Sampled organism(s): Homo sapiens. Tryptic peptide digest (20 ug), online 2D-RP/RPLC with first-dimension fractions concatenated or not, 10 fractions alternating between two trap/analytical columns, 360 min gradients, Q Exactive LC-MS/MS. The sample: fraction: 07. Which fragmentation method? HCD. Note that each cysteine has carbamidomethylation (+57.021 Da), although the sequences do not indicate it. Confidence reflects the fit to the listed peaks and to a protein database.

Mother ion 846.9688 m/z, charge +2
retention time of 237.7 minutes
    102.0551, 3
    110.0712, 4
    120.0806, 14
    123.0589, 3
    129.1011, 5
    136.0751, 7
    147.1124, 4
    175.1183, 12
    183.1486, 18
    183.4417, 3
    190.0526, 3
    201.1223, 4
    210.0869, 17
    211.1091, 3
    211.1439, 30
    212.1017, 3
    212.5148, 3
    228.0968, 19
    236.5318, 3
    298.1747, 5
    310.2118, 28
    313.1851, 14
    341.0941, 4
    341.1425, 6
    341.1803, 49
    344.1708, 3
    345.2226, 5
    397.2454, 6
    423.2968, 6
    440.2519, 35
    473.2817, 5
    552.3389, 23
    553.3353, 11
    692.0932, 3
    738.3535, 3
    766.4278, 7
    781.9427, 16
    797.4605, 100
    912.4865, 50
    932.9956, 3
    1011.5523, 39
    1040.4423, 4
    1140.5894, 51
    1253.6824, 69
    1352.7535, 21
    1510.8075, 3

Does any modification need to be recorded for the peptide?
Yes. What should be reported: carbamylation on the N-terminus.

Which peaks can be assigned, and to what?
175.1183 [y1 +R], 345.2226 [y3 +AV], 473.2817 [y4 +Q], 797.4605 [y7 +PNI], 912.4865 [y8 +D], 1011.5523 [y9 +V], 1140.5894 [y10 +E], 1253.6824 [y11 +L], 1352.7535 [y12 +V], 781.9427 [y14++ +PL], 228.0968 [b2 +(+43.01)-SP], 341.1803 [b3 +L], 440.2519 [b4 +V], 553.3353 [b5 +L], 210.0869 [b2-H2O], 313.1851 [a3], 183.1486 [int(PL-CO)], 211.1439 [int(PL)], 212.1017 [int(PN)], 310.2118 [int(PLV)], 423.2968 [int(PLVL)], 552.3389 [int(PLVLE)], 102.0551 [imm(E)]

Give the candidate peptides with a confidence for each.
(+43.01)-SPLVLEVDPNIQAVR, probability 99%

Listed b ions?
b2, b3, b4 and b5.

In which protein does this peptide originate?
Keratin, type II cytoskeletal 8 (KRT8, P05787), residues 74 to 88.

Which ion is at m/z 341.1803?
The signal at m/z 341.1803 is annotated b3: the first 3 residues (SPL), charge 1+.